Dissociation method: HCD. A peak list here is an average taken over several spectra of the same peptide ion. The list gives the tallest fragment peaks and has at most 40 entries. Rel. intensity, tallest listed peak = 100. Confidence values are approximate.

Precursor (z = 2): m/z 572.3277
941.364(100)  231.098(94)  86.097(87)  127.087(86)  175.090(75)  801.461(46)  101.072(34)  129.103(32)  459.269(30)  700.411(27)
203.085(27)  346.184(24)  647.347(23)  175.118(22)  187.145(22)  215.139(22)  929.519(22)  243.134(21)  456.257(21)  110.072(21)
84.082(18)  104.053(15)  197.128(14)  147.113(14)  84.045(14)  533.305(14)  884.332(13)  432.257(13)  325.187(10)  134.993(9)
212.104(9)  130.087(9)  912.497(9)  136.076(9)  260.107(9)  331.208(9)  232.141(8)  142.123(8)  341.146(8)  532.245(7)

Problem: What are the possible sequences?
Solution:
- LTQTQLINGR, near certain

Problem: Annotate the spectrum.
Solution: y_1 175.118, y_2 232.141, y_3 346.184, y_4 459.269, y_6 700.411, y_7 801.461, y_8 929.519, b_2 215.139, y_8-H2O 2+ 456.257, b_2-H2O 197.128, b_3-H2O 325.187, a_2 187.145, imm. Q-NH3 84.045, imm. L/I 86.097, imm. Q 101.072

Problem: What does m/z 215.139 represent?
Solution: m/z 215.139 is b_2: the first 2 residues (LT), charge 1+.